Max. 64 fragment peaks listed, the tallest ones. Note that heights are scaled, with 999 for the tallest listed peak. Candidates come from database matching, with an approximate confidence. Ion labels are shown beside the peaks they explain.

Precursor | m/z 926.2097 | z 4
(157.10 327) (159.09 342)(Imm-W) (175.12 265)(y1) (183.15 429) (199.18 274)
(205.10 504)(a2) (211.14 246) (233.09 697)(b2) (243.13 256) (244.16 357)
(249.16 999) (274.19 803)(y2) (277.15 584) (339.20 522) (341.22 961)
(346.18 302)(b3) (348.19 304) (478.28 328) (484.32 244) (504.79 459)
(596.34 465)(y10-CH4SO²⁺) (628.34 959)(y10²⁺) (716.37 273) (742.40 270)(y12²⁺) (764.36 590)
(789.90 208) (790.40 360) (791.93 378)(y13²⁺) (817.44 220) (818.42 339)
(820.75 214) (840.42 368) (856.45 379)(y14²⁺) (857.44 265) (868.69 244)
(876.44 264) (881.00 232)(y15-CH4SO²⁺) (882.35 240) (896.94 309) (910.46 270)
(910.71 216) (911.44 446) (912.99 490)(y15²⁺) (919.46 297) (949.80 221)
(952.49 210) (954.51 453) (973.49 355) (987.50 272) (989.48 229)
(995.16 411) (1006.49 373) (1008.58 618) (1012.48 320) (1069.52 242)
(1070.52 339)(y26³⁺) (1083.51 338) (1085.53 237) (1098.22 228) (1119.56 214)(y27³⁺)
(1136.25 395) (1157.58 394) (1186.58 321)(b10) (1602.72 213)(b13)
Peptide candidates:
1. TMLFNIHTLDWDDKM[Oxidation]LEVLDIPREM[Oxidation]LPEVR: 0.90
Modified residues: oxidation on M15 and oxidation on M25; Formula: C164H261N41O50S3; Calculated monoisotopic mass: 3700.8303 Da; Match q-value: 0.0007; Observed mass: 3700.810 Da; Order not fixed by the main ion series: T1-M2, N5-D10, W11-D13, K14-M15, L19-D20, I21-E28

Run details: Digestion: trypsin. Acquisition details: instrument Orbitrap Fusion Lumos, fragmentation HCD.